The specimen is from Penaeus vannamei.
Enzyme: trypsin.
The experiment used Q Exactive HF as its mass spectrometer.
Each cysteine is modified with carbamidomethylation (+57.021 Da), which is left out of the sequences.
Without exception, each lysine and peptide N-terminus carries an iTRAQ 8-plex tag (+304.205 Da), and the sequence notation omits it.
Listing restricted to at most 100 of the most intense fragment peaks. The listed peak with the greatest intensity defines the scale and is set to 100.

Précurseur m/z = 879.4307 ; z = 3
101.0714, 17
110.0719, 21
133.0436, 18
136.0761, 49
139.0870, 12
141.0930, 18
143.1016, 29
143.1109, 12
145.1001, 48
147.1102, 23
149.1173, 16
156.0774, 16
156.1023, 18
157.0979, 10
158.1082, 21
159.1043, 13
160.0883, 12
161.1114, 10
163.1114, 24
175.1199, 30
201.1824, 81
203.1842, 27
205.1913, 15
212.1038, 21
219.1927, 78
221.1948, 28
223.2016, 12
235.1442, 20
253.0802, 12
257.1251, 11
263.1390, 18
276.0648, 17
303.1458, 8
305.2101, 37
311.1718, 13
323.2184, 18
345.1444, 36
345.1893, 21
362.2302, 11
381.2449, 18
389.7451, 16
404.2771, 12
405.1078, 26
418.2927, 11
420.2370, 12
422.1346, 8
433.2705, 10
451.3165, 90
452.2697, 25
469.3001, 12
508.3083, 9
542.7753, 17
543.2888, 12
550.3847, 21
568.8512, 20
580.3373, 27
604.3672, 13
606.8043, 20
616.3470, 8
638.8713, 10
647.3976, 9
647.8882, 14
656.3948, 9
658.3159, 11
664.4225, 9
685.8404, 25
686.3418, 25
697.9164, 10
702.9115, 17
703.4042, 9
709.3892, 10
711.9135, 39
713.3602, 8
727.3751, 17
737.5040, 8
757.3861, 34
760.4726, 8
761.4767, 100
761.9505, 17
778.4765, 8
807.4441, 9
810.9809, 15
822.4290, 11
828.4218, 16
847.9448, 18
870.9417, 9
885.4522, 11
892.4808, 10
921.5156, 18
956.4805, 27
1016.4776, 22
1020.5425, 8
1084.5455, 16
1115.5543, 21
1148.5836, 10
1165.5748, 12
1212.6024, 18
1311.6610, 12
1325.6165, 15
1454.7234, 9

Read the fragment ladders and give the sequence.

The neutral mass of the precursor (m/z 879.4307, 3+) is 2635.270 Da.

y ladder from the C-terminus, baseline water + proton = 19.018:
y1 451.3165: +432.2987 = K(+304.21)
y2 550.3847: +99.0682 = V
y3 664.4225: +114.0378 = N
y4 761.4767: +97.0542 = P
y5 921.5156: +160.0389 = C(+57.02)
y7 1165.5748: +244.0592 = a gap consistent with D + E
y8 1325.6165: +160.0417 = C(+57.02)
Last y ion to whole peptide (MH+): 1310.66 = a gap, not read here

b ions in order from the N-terminus, measured from a proton (1.007):
b2 580.3373: +579.3300 = a gap consistent with F + Q, after taking off the terminal +304.21
b3 727.3751: +147.0378 = M(+15.99)
b4 828.4218: +101.0467 = T
b5 956.4805: +128.0587 = Q
b6 1084.5455: +128.0650 = Q
b7 1212.6024: +128.0569 = Q
b8 1311.6610: +99.0586 = V

From these steps alone: [gap 579.3300]M(+15.99)TQQQVC[gap 244.0592]CPNVK.

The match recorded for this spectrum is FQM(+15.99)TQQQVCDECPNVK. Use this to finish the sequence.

579.3300 = (+304.21)-FQ (calculated 579.332)
244.0592 = DE (calculated 244.070)
Total: 2635.265 Da calculated, 2635.270 Da from the precursor.

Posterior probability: 0.99
Peaks accounted for:
* 451.3165 = y1
* 550.3847 = y2
* 664.4225 = y3
* 761.4767 = y4
* 381.2449 = y4²⁺
* 921.5156 = y5
* 1165.5748 = y7
* 1325.6165 = y8
* 580.3373 = b2
* 727.3751 = b3
* 828.4218 = b4
* 956.4805 = b5
* 1084.5455 = b6
* 1212.6024 = b7
* 1311.6610 = b8
* 647.3976 = y3-NH3
* 892.4808 = b5-CH4SO
* 1020.5425 = b6-CH4SO
* 311.1718 = int. PNV
* 405.1078 = int. CDE
* 101.0714 = imm(Q)
* 133.0436 = imm(C(cam))
* 305.2101 = cleaved tag